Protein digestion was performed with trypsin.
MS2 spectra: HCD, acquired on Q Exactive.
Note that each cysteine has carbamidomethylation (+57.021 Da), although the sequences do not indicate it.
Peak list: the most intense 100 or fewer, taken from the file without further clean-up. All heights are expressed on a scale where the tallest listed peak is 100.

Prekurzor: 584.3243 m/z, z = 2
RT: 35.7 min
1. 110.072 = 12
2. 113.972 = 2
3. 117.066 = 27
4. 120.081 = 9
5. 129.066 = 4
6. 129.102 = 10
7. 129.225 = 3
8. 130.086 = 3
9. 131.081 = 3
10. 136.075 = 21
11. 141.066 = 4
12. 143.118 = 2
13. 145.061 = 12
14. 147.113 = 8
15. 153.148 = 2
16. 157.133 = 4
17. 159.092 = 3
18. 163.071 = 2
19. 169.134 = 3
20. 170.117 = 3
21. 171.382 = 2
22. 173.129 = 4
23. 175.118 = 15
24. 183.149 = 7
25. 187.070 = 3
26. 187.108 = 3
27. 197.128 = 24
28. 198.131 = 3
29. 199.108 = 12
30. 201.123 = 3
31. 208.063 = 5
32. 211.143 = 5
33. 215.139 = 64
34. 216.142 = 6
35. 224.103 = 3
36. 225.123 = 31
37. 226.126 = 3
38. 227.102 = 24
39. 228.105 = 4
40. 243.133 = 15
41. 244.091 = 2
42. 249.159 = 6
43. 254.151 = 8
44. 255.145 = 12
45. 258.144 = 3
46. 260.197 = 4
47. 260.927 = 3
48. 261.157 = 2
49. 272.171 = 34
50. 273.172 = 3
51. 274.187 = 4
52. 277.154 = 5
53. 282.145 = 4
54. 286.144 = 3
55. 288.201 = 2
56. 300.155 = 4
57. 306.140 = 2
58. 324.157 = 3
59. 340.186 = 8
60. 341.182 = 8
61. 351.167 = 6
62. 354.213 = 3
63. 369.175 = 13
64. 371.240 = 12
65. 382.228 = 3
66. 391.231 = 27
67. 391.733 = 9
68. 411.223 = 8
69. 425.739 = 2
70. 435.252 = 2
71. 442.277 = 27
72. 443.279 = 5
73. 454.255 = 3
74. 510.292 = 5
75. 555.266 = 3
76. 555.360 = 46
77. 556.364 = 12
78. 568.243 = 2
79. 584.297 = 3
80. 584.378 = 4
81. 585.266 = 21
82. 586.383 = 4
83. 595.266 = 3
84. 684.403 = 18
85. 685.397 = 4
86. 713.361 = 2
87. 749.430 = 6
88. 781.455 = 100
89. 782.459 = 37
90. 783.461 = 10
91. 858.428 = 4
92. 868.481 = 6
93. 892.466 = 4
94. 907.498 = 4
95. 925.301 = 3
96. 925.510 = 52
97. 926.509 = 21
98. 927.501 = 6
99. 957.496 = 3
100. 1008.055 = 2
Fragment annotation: y1 +R 175.118; y2 +P 272.171; y3 +V 371.240; y4 +A 442.277; y5 +L 555.360; y6 +E 684.403; y7 +P 781.455; y7++ 391.231; y8 +S 868.481; y9 +G 925.510; b2 +EL 243.133; b3 +G 300.155; y2-NH3 255.145; y3-NH3 354.213; y7-H2O++ 382.228; y8-H2O++ 425.739; y9-H2O 907.498; y9-H2O++ 454.255; b2-H2O 225.123; b3-H2O 282.145; b4-H2O 369.175; b6-H2O 595.266; a2 215.139; int GS-CO 117.066; int GS 145.061; int VP-CO 169.134; int VP 197.128; int PE-CO 199.108; int PE 227.102; int LGS 258.144; int PEL 340.186; int PELA 411.223; int PELAV 510.292; int VP isotope 198.131; a2 isotope 216.142; b2-H2O isotope 226.126; int PE isotope 228.105; y2 isotope 273.172; y7++ isotope 391.733; y4 isotope 443.279; y5 isotope 556.364; y7 isotope 782.459; y7 2nd isotope 783.461; y9 isotope 926.509
Ranked matches: {"ELGSPELAVPR": 0.99}
Formula: C51H86N14O17 | Theoretical neutral mass: 1166.6295 Da | Precursor mass error: +3.9 ppm | Residues the ladder does not order: E1-L2